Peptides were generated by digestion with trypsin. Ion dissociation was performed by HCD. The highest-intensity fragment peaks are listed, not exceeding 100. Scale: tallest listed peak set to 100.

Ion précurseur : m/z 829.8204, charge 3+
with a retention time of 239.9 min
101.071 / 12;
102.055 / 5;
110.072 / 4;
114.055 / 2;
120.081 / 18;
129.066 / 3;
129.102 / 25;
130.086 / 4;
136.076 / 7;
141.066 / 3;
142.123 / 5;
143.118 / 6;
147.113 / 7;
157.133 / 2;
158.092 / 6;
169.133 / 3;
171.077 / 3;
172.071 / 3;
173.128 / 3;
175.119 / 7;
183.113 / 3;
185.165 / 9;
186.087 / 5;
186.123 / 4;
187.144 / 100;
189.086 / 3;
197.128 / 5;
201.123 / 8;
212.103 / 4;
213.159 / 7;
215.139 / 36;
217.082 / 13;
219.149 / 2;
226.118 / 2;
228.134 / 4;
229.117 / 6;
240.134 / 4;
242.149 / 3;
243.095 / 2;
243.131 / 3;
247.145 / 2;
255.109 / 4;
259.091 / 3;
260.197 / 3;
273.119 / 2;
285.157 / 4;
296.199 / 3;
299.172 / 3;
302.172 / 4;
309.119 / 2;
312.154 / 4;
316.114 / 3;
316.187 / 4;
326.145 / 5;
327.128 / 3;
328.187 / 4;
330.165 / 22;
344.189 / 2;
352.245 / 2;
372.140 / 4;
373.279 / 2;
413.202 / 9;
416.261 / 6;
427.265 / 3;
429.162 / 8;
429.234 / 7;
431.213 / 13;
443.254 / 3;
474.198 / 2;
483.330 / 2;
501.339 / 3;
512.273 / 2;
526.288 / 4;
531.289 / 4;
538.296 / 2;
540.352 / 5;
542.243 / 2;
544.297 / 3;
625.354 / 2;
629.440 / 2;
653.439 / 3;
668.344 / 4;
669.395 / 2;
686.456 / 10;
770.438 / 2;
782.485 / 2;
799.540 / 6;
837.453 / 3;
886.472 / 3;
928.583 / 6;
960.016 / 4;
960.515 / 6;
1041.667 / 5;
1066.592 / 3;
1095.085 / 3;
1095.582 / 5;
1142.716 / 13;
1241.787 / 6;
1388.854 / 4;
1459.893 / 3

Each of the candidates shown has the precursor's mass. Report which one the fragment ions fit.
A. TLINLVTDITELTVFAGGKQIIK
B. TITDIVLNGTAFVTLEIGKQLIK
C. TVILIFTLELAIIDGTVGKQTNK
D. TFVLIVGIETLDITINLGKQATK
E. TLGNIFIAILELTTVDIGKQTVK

Option: B; peptide: TITDIVLNGTAFVTLEIGKQLIK. The number of matched b and y ions is 8 for A, 18 for B, 2 for C, 1 for D and 2 for E.

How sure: firm
Marked peaks: 101.071: immonium Q, 102.055: immonium E, 120.081: immonium F, 129.102: y1-H2O, 130.086: y1-NH3, 147.113: y1, 172.071: internal NG, 173.128: internal VT-CO, 183.113: internal VT-H2O, 185.165: internal IV-CO, 186.123: internal GK, 187.144: y3++, 189.086: internal TD-CO, 197.128: b2-H2O, 201.123: internal VT, 213.159: internal IV, 215.139: b2, 217.082: internal TD, 219.149: internal FV-CO, 228.134: internal LN, 229.117: internal DI, 242.149: internal QL, 247.145: internal FV, 255.109: internal NGT-H2O, 260.197: y2, 273.119: internal NGT, 285.157: internal LNG, 312.154: internal ITD-H2O, 316.187: b3, 328.187: internal DIV, 330.165: internal ITD, 373.279: y3, 413.202: b4-H2O, 427.265: internal IGKQ, 429.234: internal TDIV, 431.213: b4, 483.330: y4-H2O, 501.339: y4, 526.288: b5-H2O, 544.297: b5, 625.354: b6-H2O, 629.440: y5, 686.456: y6, 799.540: y7, 928.583: y8, 1041.667: y9, 1142.716: y10, 1241.787: y11, 1388.854: y12, 1459.893: y13